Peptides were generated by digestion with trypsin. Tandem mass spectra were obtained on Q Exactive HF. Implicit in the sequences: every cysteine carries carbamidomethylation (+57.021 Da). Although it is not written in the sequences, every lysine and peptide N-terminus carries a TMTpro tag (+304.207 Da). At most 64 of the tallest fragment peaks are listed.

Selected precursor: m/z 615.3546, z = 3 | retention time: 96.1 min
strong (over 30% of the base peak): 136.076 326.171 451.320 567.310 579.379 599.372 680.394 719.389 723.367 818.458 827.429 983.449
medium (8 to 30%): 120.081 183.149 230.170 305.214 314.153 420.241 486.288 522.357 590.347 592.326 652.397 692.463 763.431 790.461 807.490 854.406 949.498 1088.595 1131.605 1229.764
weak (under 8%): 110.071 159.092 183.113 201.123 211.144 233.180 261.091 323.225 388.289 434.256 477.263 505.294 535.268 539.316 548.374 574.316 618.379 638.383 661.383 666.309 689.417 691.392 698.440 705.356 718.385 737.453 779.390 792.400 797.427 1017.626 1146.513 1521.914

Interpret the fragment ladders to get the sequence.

Taking the precursor at m/z 615.3546 with its charge of 3+, we get a neutral mass of 1843.042 Da.

y series from the C-terminal end, starting value H2O + H+ (19.018):
y1 451.320: +432.302 = K(+304.21)
y2 522.357: +71.037 = A
y3 579.379: +57.022 = G
y4 692.463: +113.084 = L/I
y5 807.490: +115.027 = D
y7 1017.626: +210.136 = possibly L/I + P
From the last y ion up to MH+: 826.42 = residues left unassigned

The b ladder begins at 1.007 (a proton) and is read from the N-terminus:
b1 420.241: +419.234 = D with the terminal +304.21
b2 567.310: +147.069 = F
b3 680.394: +113.084 = L/I
b4 827.429: +147.035 = M(+15.99)

These singly charged ions give only part of the sequence: DFLM[+15.9949][gap 210.136]DLGAK. Any L could be I.

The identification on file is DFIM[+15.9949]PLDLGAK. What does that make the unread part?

210.136: PL, 210.137 by calculation
Its calculated mass is 1843.041 Da, and the precursor gives 1843.042.

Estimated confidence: 0.99
Annotated peaks: 680.39 -> b3 | 827.43 -> b4 | 579.38 -> y3 | 567.31 -> b2 | 451.32 -> y1 | 326.17 -> int(PLD) | 807.49 -> y5 | 763.43 -> b4-CH4SO | 420.24 -> b1 | 692.46 -> y4 | 522.36 -> y2 | 120.08 -> immonium F | 652.40 -> a3 | 790.46 -> y5-NH3 | 1088.60 -> b7-CH4SO | 305.21 -> intact tag | 1017.63 -> y7 | 539.32 -> a2 | 574.32 -> y8-NH3(2+)